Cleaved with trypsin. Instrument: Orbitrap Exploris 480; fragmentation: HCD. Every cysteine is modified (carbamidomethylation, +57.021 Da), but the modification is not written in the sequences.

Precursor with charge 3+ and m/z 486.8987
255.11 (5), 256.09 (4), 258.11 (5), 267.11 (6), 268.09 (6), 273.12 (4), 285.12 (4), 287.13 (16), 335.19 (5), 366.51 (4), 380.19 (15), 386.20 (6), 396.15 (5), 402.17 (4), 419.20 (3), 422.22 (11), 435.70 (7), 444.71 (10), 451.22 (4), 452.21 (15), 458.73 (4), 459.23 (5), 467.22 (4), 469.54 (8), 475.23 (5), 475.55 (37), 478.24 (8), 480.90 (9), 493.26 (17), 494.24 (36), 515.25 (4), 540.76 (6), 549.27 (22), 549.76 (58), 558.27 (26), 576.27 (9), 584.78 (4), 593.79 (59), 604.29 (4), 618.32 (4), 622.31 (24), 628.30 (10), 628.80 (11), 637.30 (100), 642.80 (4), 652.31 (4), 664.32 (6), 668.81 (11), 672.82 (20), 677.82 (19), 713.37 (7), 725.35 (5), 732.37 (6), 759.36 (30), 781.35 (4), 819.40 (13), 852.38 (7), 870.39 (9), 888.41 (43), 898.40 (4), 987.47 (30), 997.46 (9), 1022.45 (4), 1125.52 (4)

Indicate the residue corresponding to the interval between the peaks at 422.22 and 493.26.
The step is 71.04; alanine (A) has residue mass 71.04 and matches it.

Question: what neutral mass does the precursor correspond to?
The value is 1457.674 Da, the product of (m/z − 1.00728) and 3.

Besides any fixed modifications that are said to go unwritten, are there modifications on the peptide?
None.

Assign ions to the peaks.
y3 +TSK 335.19
y4 +S 422.22
y5 +A 493.26
y6 +E 622.31
y7 +H 759.36
y7^2+ 380.19
y8 +E 888.41
y8^2+ 444.71
y9 +V 987.47
y9^2+ 494.24
y10^2+ +Q 558.27
y11^2+ +A 593.79
y12^2+ +S 637.30
y13^2+ +A 672.82
b3 +NAS 273.12
b8^2+ 419.20
y6-H2O 604.29
y8-H2O 870.39
y8-H2O^2+ 435.70
y10-H2O^2+ 549.27
y10-NH3^2+ 549.76
y11-H2O^2+ 584.78
y12-H2O^2+ 628.30
y12-NH3^2+ 628.80
y13-NH3^2+ 664.32
b3-H2O 255.11
b3-NH3 256.09
precursor-H2O^3+ 480.90
internal EH 267.11
internal SAQ 287.13
internal SAQV 386.20
internal EHE 396.15

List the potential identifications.
* NASAQVEHEASTSK (confidence 99%)

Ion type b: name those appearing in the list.
b3 and b8.

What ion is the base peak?
The m/z 637.30 peak is y12^2+, meaning the last 12 residues (SAQVEHEASTSK), charge 2+.

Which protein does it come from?
Fe-S cluster assembly protein SufB (sufB, A0A7Y4IHY9), residues 409 to 422 (other genes whose proteins hold it: 1).